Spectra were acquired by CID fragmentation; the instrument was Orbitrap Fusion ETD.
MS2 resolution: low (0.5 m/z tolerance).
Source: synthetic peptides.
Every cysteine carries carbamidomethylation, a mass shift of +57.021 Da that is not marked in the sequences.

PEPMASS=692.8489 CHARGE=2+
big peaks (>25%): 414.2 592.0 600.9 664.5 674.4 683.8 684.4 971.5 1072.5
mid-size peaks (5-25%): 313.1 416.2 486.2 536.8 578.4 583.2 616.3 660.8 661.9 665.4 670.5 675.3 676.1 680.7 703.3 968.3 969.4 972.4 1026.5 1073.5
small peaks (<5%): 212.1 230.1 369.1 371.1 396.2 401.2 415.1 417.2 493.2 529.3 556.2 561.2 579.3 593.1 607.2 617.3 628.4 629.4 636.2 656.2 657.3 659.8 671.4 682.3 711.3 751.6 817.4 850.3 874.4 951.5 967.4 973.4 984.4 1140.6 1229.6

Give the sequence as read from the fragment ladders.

Converting the precursor at m/z 692.8489 (2+) to neutral mass gives 1383.683 Da.

y series from the C-terminal end, starting value H2O + H+ (19.018):
y 416.2: +397.2 = a gap, not read here
y 529.3: +113.1 = L/I
y 616.3: +87.0 = S
y 703.3: +87.0 = S
y 817.4: +114.1 = N
y 874.4: +57.0 = G
y 971.5: +97.1 = P
y 1072.5: +101.0 = T
The whole peptide (MH+) lies 312.2 above the last y ion, matching possibly R + R

Take a proton (1.007) as the start and read the b series from the N-terminus:
b 313.1: +312.1 = possibly R + R
b 414.2: +101.1 = T
b 682.3: +268.1 = a mass that would fit H + M
b 969.4: +287.1 = a mass that would fit M + R, or T + W
b 1229.6: +260.2 = a mass that would fit E + M, or F + L/I, or L/I + M(+15.99), or P + Y
Mass difference, last b ion to MH+ minus H2O: 137.1 = H

These singly charged ions give only part of the sequence: <gap 312.1>TPGNSSL<gap 260.2>H. L = Leu or Ile.

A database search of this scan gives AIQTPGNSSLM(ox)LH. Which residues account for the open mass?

312.1 Da is AIQ, whose residues add up to 312.180.
260.2 Da is M(ox)L, whose residues add up to 260.119.
Whole peptide: calculated 1383.682 Da, measured 1383.683.

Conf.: almost certain
Fragment ions:
313.1  b3
396.2  b4-H2O
414.2  b4
415.1  b4 iso1
416.2  y3
486.2  y9++
493.2  b5-H2O
529.3  y4
536.8  y10++
592.0  y11-H2O++
600.9  y11++
616.3  y5
657.3  y12++
682.3  b7
683.8  p-H2O++
703.3  y6
817.4  y7
874.4  y8
951.5  b10-H2O
969.4  b10
971.5  y9
972.4  y9 iso1
1072.5  y10
1073.5  y10 iso1
1229.6  b12